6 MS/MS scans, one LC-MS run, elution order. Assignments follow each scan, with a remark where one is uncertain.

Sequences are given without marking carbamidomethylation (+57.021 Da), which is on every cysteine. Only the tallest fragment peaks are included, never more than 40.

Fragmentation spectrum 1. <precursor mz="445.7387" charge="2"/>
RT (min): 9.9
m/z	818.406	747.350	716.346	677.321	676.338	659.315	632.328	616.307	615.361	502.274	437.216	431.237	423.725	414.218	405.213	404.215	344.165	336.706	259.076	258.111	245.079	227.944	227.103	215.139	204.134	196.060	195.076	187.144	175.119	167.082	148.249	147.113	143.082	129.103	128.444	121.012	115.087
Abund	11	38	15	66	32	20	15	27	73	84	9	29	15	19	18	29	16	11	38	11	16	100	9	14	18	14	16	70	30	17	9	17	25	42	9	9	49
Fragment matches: no ion series assigned
First choice: unknown

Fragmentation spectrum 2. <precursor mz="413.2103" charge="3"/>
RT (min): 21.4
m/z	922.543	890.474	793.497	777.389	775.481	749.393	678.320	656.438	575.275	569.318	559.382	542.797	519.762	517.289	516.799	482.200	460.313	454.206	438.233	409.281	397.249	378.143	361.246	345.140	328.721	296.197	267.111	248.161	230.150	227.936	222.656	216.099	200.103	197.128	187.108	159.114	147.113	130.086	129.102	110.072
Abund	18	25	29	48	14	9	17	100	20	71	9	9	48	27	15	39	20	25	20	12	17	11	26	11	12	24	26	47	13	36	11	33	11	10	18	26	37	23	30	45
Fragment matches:
  222.656 y3++
  438.233 y7++
  519.762 y8++
  200.103 b2+
  575.275 y9-NH3++
First choice: AQYMANDLRR
Probability: 0.90
Mods: none; Calculated monoisotopic mass: 1236.6033 Da; Protein: Glutathione S-transferase kappa (Gstk1, A0AAX6RII6)
Further peaks fit a co-eluting peptide: VSQEHPVVLTK, 3+, precursor 412.90. Ions: y1+ 147.113, b2+ 187.108, y2+ 248.161, y3+ 361.246, y4+ 460.313, y5+ 559.382, y6+ 656.438, b6+ 678.320, b7+ 777.389, y7+ 793.497

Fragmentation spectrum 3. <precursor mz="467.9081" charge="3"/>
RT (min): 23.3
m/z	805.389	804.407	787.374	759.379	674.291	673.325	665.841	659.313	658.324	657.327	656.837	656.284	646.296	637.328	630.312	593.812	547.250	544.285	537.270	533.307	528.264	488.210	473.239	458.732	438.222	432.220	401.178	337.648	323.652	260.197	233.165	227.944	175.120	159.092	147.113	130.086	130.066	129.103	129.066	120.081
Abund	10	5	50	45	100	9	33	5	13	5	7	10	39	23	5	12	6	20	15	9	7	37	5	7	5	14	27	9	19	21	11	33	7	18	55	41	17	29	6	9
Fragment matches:
  175.120 y1+
  432.220 y3+
  547.250 y4+
  473.239 y7++
  537.270 y8++
  593.812 y9++
  637.328 y10++
  665.841 y11++
  129.066 b2+
  528.264 y8-H2O++
  656.837 y11-H2O++
  657.327 y11-NH3++
First choice: AGSLQRELDQER
Probability: 0.99
Mods: none; Calculated monoisotopic mass: 1400.7008 Da

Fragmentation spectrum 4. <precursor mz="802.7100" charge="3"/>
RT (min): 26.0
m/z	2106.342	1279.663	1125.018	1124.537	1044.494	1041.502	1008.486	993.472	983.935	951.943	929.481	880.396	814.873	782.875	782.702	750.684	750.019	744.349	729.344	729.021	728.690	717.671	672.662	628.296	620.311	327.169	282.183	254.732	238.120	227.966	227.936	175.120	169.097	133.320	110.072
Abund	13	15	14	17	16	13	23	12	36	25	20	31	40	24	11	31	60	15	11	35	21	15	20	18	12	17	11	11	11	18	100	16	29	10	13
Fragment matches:
  175.120 y1+
  880.396 y7+
  993.472 y8+
  814.873 y15++
  983.935 y19++
  717.671 y21+++
  1124.537 y22++
  750.019 y22+++
  327.169 b4+
  782.875 y15-CH4SO++
  951.943 y19-CH4SO++
  238.120 b3-H2O+
  282.183 int(PAL)
  110.072 imm H
First choice: ASPALGSGHPEGSGAHLEM[+15.9949]NSLDR
Probability: 0.90
Mods: oxidation on M19; Calculated monoisotopic mass: 2405.1030 Da

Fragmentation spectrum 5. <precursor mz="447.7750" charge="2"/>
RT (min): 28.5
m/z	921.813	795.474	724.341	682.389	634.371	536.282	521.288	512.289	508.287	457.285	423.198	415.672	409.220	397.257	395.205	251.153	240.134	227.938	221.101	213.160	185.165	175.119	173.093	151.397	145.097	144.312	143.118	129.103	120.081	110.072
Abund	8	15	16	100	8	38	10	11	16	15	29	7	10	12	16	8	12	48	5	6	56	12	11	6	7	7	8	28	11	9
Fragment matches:
  397.257 y3+
  512.289 y4+
  682.389 y6+
  795.474 y7+
  213.160 b2+
  129.103 y1-H2O+
  185.165 a2+
  423.198 int(GIDH)
  110.072 imm H
First choice: VIGIDHIK
Probability: 0.70
Not ruled out: other [0.30]

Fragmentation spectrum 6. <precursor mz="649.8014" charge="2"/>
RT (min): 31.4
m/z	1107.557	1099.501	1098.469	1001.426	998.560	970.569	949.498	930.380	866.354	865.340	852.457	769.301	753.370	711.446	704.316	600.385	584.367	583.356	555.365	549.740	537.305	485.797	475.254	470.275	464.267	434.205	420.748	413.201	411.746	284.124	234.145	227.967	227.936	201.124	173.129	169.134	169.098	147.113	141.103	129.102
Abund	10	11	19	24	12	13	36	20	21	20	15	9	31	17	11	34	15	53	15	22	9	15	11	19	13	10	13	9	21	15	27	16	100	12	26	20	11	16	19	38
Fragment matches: no ion series assigned
First choice: no reliable match
Some peaks fit a peptide that may have been co-isolated: RLEALKESAPVSEYQVK, 3+, precursor 649.69. Ions: y1+ 147.113, b4+ 470.275, y4+ 537.305, b5+ 583.356, y8+ 949.498, b9+ 998.560

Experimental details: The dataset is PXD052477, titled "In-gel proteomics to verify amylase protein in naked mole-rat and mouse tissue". The study's record names Mus musculus and Heterocephalus glaber. The study asks how naked mole-rat hearts handle glycogen under anoxia and whether amylase protein is present in naked mole-rat and mouse organs. Heart, liver and brain homogenates from both species were separated by SDS-PAGE, and bands in the expected amylase size ranges were excised and analysed by proteomics to verify amylase. The peptides come from proteins digested with trypsin. The mass spectrometer used was Orbitrap Exploris 480, with HCD as the fragmentation method.